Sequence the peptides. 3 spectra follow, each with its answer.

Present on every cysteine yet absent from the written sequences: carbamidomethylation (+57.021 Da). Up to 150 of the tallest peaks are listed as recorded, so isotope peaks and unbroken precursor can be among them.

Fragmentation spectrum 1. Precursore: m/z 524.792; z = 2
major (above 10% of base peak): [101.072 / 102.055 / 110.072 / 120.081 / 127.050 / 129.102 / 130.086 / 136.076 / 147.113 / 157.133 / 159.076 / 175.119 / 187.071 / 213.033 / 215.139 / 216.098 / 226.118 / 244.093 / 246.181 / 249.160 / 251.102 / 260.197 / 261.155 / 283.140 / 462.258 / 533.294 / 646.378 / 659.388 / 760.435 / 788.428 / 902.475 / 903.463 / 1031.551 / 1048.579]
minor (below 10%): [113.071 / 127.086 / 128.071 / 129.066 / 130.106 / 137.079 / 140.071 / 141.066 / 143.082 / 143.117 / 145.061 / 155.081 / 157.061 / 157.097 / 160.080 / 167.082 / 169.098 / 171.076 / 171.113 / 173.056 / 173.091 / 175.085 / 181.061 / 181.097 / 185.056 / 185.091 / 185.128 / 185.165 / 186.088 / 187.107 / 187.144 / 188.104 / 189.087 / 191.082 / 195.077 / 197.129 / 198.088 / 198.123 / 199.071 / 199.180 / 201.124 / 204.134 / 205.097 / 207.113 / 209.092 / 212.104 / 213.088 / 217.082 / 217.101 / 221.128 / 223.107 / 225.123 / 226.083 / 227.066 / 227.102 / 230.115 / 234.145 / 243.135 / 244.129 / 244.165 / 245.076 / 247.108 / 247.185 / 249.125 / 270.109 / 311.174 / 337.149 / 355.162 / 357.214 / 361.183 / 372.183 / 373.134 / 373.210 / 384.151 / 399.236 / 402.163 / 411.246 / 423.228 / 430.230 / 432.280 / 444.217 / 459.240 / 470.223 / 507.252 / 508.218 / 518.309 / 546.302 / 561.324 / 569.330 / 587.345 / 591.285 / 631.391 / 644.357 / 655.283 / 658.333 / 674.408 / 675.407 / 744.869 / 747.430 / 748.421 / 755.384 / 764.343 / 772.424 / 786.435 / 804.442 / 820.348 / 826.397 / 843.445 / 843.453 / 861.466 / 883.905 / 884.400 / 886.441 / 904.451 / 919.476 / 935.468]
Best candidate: IREFLENK (confidence 90%)
Modified residues: none | Cleavages seen: 5 of 7 | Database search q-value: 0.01 | Protein's organism: Danio rerio
Labelled peaks: 102.055 imm E, 120.081 imm F, 129.102 y1-18, 130.086 y1-17, 130.106 y1-18 iso1, 147.113 y1, 244.129 y2-17, 261.155 y2, 372.183 y3-18, 399.236 b3, 459.240 y7-18^2, 518.309 a4, 546.302 b4, 631.391 a5, 659.388 b5, 760.435 a6, 788.428 b6, 902.475 b7, 1048.579 precursor

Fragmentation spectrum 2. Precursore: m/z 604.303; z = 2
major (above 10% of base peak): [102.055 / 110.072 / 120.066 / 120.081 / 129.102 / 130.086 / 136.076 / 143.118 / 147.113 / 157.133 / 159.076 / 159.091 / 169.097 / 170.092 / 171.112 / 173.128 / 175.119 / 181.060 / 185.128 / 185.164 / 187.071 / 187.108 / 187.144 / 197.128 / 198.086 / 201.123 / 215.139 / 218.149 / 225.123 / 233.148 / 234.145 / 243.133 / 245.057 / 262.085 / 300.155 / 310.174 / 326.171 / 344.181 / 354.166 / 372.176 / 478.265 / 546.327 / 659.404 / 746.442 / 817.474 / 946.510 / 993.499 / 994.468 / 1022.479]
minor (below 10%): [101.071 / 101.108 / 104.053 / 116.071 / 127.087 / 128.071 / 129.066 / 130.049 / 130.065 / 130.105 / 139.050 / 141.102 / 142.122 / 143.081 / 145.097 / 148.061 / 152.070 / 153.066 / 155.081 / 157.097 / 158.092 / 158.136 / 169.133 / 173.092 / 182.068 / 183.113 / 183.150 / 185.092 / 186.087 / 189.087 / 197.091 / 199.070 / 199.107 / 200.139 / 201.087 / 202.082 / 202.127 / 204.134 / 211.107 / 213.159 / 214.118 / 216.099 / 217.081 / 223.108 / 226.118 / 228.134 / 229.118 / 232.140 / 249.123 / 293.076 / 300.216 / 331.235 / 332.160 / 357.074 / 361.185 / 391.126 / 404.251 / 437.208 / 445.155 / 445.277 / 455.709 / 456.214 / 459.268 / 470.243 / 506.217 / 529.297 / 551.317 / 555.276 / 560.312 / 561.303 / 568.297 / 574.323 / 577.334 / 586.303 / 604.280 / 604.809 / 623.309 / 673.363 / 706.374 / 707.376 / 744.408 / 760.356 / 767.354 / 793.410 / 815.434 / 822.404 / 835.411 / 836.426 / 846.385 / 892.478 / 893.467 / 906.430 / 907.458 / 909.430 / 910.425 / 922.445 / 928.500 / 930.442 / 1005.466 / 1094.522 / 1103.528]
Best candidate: NM[+15.9949]EASLTNLAK (confidence 99%)
Modified residues: oxidation on M2 | Cleavages seen: 9 of 10 | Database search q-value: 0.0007 | Protein's organism: Danio rerio
Labelled peaks: 101.108 imm K, 102.055 imm E, 104.053 imm M, 129.102 y1-18, 130.086 y1-17, 147.113 y1, 198.086 b2-64, 200.139 y2-18, 201.123 y2-17, 202.127 y2-17 iso1, 218.149 y2, 245.057 b2-17, 262.085 b2, 331.235 y3, 391.126 b3, 445.277 y4, 529.297 y5-17, 546.327 y5, 659.404 y6, 746.442 y7, 817.474 y8, 928.500 y9-18, 946.510 y9

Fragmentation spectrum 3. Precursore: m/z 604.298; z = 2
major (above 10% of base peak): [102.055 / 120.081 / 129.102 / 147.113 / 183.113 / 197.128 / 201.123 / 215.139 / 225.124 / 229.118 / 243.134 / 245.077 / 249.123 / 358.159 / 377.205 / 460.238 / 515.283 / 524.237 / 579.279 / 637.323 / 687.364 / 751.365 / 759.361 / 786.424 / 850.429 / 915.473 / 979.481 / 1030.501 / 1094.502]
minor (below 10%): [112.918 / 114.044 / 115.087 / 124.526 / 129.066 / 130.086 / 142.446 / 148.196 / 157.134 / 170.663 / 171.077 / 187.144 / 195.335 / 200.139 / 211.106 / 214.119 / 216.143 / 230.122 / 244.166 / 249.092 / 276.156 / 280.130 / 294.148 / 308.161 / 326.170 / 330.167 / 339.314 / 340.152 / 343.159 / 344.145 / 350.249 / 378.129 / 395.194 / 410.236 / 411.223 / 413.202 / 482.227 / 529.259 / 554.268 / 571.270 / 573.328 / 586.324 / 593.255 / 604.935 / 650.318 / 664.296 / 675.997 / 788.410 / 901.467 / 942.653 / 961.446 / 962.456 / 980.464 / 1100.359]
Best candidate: IDEVNIM[+15.9949]TEK (confidence 99%)
Modified residues: oxidation on M7 | Cleavages seen: 9 of 9 | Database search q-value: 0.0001 | Protein's organism: Danio rerio
Labelled peaks: 102.055 imm E, 129.102 y1-18, 130.086 y1-17, 147.113 y1, 201.123 a2, 211.106 b2-18, 214.119 int. VN, 229.118 b2, 230.122 b2 iso1, 245.077 int. DE, 249.092 int. M[+15.9949]T, 276.156 y2, 330.167 a3, 340.152 b3-18, 343.159 int. EVN, 344.145 int. DEV, 358.159 b3, 377.205 y3, 460.238 y4-64, 524.237 y4, 571.270 b5, 573.328 y5-64, 637.323 y5, 687.364 y6-64, 751.365 y6, 850.429 y7, 915.473 y8-64, 962.456 y8-17, 979.481 y8, 1030.501 y9-64, 1094.502 y9

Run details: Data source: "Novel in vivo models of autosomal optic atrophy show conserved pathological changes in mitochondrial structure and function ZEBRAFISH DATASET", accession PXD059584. This one is from Danio rerio. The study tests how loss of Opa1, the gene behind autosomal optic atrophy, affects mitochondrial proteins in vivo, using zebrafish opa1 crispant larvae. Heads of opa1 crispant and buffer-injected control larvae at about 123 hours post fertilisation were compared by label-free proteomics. Proteins were cut into peptides with trypsin. MS/MS acquired on Q Exactive. The software merged each recognised isotope cluster into one peak at charge 1.